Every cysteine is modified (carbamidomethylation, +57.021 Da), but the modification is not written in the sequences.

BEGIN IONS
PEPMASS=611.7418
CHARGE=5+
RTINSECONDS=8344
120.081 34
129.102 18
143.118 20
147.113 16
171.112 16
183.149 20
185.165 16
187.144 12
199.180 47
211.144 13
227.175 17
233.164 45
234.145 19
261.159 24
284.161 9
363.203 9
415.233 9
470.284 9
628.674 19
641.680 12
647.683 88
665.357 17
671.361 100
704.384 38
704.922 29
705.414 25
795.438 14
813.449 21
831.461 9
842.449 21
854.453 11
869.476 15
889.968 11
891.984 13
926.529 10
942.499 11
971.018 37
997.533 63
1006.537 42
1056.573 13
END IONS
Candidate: IFTAPLSTLVAGTVCDVRPSLRPGAIQSK
P(correct): 0.90
Share of listed intensity explained: 76% | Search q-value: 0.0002 | Observed mass: 3053.673 Da
Peak annotations: [(120.081, "immonium F"), (129.102, "y1-H2O+"), (143.118, "VA-CO internal"), (147.113, "y1+"), (171.112, "VA internal"), (183.149, "PL-CO internal"), (211.144, "PL internal"), (233.164, "a2+"), (234.145, "y2+"), (261.159, "b2+"), (415.233, "b4-H2O+"), (470.284, "y13+++"), (628.674, "y17+++"), (647.683, "y18+++"), (671.361, "y19+++"), (704.384, "y20+++"), (704.922, "y13++"), (813.449, "b8-H2O+"), (831.461, "b8+"), (842.449, "y15++"), (891.984, "y16++"), (926.529, "b9-H2O+"), (942.499, "y17++"), (971.018, "y18++"), (997.533, "y19-H2O++"), (1006.537, "y19++")]

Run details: Sample organism: Aedes aegypti aegypti. Recorded for this sample: material: eggshell from mature ovarian follicles; extract: 6 M guanidine hydrochloride extraction, gel band; time: 4 days after blood meal. Digestion protease: trypsin. Instrument | Q Exactive Plus.